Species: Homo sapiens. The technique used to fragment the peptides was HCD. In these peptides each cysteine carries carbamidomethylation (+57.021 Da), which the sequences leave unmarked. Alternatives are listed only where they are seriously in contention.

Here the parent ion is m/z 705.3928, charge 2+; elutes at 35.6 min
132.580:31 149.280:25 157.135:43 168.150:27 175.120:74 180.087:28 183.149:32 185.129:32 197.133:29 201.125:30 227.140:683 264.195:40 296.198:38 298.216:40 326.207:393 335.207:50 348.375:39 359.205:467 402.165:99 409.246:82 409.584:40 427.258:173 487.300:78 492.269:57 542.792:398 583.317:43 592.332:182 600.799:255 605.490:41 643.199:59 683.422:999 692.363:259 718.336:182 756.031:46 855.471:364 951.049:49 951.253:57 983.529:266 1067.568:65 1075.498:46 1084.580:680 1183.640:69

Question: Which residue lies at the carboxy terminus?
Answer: Arginine (R)

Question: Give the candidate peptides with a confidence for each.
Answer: (ac)-ALVTQGDPVKPSR - 99%

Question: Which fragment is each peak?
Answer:
- y1, 175.120
- internal VT, 201.125
- b2, 227.140
- a3, 298.216
- b3, 326.207
- y3, 359.205
- internal TQGD, 402.165
- b4-H2O, 409.246
- b4, 427.258
- y4, 487.300
- y9++, 492.269
- y10++, 542.792
- y11-H2O++, 583.317
- y11++, 592.332
- y6, 683.422
- y8, 855.471
- y9, 983.529
- y10, 1084.580
- y11, 1183.640

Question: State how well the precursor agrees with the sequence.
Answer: Against the calculated m/z of 705.3910, the error is +2.6 ppm.

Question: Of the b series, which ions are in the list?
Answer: b2, b3 and b4.